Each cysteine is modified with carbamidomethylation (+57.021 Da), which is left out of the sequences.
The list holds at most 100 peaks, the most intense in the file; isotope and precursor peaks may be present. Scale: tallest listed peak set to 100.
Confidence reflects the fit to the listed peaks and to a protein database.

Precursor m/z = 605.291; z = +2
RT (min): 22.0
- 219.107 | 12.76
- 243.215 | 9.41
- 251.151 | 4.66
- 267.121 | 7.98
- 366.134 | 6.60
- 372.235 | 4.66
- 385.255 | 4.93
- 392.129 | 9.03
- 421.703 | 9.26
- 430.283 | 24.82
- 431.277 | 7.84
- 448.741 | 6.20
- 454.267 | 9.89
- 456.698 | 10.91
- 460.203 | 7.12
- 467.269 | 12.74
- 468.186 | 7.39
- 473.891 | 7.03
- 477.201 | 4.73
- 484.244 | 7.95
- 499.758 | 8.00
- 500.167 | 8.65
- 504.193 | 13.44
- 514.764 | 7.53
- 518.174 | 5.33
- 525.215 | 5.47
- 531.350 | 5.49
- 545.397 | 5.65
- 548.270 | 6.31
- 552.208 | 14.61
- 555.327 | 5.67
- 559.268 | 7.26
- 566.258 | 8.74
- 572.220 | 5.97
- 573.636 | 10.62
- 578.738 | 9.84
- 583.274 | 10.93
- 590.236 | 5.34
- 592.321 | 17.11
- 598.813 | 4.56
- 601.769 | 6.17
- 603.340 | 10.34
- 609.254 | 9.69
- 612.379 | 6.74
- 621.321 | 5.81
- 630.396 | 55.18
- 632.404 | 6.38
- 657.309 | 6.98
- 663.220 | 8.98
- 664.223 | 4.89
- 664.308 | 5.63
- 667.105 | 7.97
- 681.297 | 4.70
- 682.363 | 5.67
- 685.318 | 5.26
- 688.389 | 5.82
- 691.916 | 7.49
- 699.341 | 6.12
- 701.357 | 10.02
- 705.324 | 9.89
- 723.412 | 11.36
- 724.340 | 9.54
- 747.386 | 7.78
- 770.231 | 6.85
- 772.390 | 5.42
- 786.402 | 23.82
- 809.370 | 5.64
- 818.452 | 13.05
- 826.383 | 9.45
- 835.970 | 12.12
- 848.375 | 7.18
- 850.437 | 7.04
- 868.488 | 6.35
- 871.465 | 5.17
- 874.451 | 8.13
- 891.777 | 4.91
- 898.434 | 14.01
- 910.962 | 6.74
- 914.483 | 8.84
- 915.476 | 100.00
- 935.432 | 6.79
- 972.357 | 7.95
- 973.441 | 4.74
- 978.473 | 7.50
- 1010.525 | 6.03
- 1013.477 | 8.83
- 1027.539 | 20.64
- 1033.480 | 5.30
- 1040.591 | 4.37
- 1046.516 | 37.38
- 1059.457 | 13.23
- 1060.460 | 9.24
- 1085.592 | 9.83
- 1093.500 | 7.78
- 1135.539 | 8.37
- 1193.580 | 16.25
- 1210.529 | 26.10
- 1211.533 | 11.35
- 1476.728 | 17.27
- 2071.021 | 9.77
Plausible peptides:
1. YMD(-h2o)GMTVGVVR [strong, 90%]
PTMs: dehydration on D3 | Calculated mass: 1208.5682 Da | Backbone bonds with an ion: 5 of 10 | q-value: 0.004 | Source protein: Fibulin-1 (FBLN1, P23142) | Location: 651-661
Fragment annotation:
915.476,y9
630.396,y6
1046.516,y10
430.283,y4
818.452,y8
392.129,b3
612.379,y6-H2O

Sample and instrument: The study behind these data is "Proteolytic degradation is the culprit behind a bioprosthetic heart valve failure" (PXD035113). The sample material stems from Homo sapiens. Proteins were proteolysed with trypsin. Acquired on maXis.